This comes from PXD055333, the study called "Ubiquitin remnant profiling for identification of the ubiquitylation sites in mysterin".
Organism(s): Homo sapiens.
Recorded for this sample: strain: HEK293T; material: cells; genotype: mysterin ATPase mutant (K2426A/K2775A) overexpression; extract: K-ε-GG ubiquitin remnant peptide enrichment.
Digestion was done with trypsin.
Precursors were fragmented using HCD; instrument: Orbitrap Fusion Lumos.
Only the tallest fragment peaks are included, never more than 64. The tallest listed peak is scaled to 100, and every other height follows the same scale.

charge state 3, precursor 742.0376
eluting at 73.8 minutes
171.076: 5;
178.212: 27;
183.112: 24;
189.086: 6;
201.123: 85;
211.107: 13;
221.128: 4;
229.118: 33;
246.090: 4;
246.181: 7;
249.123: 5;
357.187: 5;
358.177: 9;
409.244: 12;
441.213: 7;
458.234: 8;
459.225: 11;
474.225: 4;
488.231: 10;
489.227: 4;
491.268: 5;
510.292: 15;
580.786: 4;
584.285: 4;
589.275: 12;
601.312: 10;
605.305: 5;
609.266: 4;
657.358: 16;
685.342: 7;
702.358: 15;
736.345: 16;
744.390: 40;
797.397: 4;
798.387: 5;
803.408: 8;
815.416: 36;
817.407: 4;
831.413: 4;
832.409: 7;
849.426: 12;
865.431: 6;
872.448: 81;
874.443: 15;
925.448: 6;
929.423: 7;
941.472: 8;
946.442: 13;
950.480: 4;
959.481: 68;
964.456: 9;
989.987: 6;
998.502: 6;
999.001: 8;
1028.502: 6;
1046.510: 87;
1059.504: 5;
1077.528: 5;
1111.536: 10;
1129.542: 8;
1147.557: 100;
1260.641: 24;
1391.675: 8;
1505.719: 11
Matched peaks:
| m/z | ion |
|---|---|
| 171.076 | internal TS-H2O |
| 189.086 | internal TS |
| 201.123 | a2+ |
| 211.107 | b2-H2O+ |
| 221.128 | internal FT-CO |
| 229.118 | b2+ |
| 246.090 | internal NM |
| 246.181 | y2+ |
| 249.123 | internal FT |
| 357.187 | internal K(gg)N |
| 358.177 | b3-H2O+ |
| 409.244 | y3+ |
| 458.234 | internal TK(gg)N |
| 459.225 | b4-H2O+ |
| 488.231 | internal K(gg)NM |
| 510.292 | y4+ |
| 580.786 | b9-H2O++ |
| 589.275 | internal TK(gg)NM |
| 601.312 | internal K(gg)NML |
| 605.305 | internal FTK(gg)N |
| 657.358 | y5+ |
| 744.390 | y6+ |
| 815.416 | y7+ |
| 865.431 | y15-H2O++ |
| 872.448 | y8+ |
| 874.443 | y15++ |
| 941.472 | y9-H2O+ |
| 946.442 | b7-H2O+ |
| 959.481 | y9+ |
| 964.456 | b7+ |
| 989.987 | y17-NH3++ |
| 998.502 | y17++ |
| 999.001 | y17++ 13C |
| 1028.502 | y10-H2O+ |
| 1046.510 | y10+ |
| 1077.528 | b8+ |
| 1129.542 | y11-H2O+ |
| 1147.557 | y11+ |
| 1260.641 | y12+ |
| 1391.675 | y13+ |
| 1505.719 | y14+ |
ID: EVFTK(gg)NMLTSSGASFTYVK
Confidence: 99%
Mods: a diglycine remnant of ubiquitin on K5 | Molecular formula: C99H154N24O32S | Monoisotopic mass: 2223.0882 Da | Mass error: +1.3 ppm | Share of listed intensity explained: 81% | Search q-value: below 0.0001 | Species: Homo sapiens | Stretches of unproven order: E1-V2, F3-T4, V18-K19